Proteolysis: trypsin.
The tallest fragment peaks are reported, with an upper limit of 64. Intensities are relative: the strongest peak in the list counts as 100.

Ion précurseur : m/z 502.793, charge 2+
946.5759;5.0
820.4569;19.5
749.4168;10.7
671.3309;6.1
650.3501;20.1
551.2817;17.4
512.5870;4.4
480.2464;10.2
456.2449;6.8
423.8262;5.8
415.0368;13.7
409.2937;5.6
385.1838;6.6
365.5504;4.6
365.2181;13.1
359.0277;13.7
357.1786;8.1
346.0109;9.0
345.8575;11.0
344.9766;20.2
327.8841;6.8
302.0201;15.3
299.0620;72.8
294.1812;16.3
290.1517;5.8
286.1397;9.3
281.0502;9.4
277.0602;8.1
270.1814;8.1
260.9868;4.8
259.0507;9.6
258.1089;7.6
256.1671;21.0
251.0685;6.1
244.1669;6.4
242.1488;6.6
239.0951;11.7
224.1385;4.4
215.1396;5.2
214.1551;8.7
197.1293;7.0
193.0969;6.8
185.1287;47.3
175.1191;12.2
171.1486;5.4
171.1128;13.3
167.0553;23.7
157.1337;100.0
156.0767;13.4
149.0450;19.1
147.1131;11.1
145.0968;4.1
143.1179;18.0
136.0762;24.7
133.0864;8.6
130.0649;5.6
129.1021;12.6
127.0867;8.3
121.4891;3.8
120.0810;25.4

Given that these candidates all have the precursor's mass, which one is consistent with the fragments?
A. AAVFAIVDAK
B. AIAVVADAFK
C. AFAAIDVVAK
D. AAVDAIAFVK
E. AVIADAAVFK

B, i.e. AIAVVADAFK. b and y ions matched to peaks: 2 for A, 10 for B, 2 for C, 3 for D and 4 for E.

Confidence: confident, 99%
What each peak is: y1 (147.11) | y2 (294.18) | y3 (365.22) | y4 (480.25) | y5 (551.28) | y6 (650.35) | y7 (749.42) | y8 (820.46) | b2 (185.13) | b3 (256.17) | y1-H2O (129.10) | a2 (157.13) | int ADA (258.11) | int AVV (270.18) | int VAD (286.14) | int VADA (357.18) | immonium F (120.08)